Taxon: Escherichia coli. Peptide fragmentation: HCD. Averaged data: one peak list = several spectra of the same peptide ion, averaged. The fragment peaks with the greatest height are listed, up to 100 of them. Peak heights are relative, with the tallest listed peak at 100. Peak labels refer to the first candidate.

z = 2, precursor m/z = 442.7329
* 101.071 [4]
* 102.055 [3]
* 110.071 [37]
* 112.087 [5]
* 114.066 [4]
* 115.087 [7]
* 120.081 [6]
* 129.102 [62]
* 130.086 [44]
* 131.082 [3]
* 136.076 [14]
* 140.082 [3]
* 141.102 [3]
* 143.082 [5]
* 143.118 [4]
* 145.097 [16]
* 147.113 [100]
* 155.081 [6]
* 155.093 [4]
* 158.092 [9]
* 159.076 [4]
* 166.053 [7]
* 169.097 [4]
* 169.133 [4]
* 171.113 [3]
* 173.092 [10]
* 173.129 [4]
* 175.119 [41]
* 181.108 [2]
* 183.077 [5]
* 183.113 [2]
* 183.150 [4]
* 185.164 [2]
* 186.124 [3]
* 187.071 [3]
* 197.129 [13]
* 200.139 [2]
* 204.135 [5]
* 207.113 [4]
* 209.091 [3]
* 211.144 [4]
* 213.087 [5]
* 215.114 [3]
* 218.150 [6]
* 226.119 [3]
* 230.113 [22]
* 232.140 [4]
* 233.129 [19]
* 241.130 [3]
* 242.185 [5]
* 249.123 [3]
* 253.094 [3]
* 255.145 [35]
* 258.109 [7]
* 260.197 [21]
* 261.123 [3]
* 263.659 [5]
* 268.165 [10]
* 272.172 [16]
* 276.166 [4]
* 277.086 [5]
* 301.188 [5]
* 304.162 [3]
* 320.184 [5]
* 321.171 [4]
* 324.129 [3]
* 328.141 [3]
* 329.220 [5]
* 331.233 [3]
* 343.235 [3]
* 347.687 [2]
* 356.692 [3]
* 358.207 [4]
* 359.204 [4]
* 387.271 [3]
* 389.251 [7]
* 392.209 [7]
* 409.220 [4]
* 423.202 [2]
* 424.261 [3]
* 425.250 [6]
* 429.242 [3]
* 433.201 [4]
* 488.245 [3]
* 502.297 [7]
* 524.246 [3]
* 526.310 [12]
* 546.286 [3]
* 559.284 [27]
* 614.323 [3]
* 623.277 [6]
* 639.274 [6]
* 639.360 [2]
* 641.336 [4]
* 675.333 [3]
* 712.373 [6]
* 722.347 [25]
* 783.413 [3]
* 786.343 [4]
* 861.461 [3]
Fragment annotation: 175.12: y1 | 276.17: y2 | 389.25: y3 | 526.31: y4 | 263.66: y4(2+) | 641.34: y5 | 321.17: y5(2+) | 712.37: y6 | 356.69: y6(2+) | 783.41: y7 | 392.21: y7(2+) | 173.09: b2 | 158.09: y1-17 | 255.15: y4-17(2+) | 347.69: y6-18(2+) | 155.08: b2-18 | 226.12: b3-18 | 145.10: a2 | 258.11: int AAD | 324.13: int ADH | 110.07: imm H | 112.09: imm R-17
Match: TAADHLTR
Probability: 0.99
Mods: none; From protein: Phenylacetaldehyde dehydrogenase (feaB, P80668); Location: 261-268; Organism: Escherichia coli